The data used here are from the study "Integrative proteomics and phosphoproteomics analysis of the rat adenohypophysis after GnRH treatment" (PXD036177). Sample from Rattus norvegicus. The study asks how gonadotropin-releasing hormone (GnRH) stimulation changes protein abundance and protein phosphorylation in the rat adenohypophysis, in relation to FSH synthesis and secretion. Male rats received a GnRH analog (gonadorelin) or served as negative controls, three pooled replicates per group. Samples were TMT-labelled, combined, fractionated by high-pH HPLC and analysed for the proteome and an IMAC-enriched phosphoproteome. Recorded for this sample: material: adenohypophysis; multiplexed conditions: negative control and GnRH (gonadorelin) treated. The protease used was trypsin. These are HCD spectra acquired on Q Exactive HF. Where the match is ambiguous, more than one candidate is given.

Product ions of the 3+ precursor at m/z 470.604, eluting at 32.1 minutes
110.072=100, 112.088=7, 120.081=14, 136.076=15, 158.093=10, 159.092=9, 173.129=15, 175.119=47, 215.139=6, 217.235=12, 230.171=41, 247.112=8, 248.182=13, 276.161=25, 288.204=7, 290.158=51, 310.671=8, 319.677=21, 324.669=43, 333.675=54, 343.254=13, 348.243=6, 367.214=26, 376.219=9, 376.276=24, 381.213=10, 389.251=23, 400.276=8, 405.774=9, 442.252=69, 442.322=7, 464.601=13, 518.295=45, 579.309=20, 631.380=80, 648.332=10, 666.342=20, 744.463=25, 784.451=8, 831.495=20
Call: (+229.16)-PDHSIIETLR [99%]
Share of listed intensity explained: 74%
Cleavages seen: 8 of 9
Neutral mass: 1408.790 Da
Termini: one end was not made by the enzyme
Order not shown by the fragments: P1-D2
Annotation: {"imm. H": 110.072, "imm. R-NH3": 112.088, "y1-NH3+": 158.093, "y1+": 175.119, "internal TL": 215.139, "intact tag": 230.171, "y2+": 288.204, "b3++": 290.158, "b4-H2O++": 324.669, "b4++": 333.675, "b5-H2O++": 381.213, "y3+": 389.251, "b2+": 442.252, "prec-H2O+++": 464.601, "y4+": 518.295, "b3+": 579.309, "y5+": 631.380, "b4-H2O+": 648.332, "b4+": 666.342, "y6+": 744.463, "y7+": 831.495}